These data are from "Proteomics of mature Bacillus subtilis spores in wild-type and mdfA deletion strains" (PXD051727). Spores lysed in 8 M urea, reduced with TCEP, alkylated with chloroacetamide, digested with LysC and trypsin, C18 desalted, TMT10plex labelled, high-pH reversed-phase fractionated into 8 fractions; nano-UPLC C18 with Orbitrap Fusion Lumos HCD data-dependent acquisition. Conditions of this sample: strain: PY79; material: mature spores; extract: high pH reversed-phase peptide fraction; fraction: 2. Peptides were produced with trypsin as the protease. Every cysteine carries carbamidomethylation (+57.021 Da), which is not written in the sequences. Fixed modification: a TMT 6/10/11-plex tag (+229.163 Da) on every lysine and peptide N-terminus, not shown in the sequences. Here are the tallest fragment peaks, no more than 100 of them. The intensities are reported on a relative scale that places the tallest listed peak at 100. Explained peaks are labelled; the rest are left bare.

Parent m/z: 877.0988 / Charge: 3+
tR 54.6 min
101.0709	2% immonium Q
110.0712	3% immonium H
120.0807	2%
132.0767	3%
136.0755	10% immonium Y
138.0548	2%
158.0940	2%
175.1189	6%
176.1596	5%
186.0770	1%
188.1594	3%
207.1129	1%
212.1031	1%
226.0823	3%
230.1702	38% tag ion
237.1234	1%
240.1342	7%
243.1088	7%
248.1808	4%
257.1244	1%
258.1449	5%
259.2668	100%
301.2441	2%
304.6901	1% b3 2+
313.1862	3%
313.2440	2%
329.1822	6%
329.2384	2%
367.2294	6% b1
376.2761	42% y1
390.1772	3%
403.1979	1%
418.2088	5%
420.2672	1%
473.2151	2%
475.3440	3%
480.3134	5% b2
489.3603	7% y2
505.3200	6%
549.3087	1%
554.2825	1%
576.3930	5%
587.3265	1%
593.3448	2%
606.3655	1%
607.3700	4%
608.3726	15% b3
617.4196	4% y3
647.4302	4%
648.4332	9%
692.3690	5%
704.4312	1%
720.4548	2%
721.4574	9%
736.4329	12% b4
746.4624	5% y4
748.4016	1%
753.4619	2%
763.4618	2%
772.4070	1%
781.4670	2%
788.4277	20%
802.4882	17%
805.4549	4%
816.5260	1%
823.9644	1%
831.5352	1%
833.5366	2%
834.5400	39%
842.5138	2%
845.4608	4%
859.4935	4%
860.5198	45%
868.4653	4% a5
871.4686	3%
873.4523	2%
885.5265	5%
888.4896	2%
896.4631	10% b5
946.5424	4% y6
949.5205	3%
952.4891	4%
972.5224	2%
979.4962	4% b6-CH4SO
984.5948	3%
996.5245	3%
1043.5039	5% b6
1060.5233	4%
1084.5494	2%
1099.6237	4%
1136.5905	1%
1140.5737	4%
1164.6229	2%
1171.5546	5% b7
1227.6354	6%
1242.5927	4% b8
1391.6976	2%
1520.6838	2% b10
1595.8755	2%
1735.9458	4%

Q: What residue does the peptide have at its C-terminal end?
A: Lysine (K).

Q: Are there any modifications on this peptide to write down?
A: Yes: oxidation on M6.

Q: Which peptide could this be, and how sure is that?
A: HLQQCM[+15.9949]QAYDYAEEQLK - almost certain, 99%

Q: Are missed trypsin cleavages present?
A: No.

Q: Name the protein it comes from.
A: Uncharacterized protein YtzC (ytzC, O32073), residues 10 to 26.

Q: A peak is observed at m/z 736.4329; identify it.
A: The peak at m/z 736.4329 comes from b4, that is, the first 4 residues (HLQQ), charge 1+.

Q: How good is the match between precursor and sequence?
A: The error is +1.1 ppm relative to the theoretical m/z of 877.0979.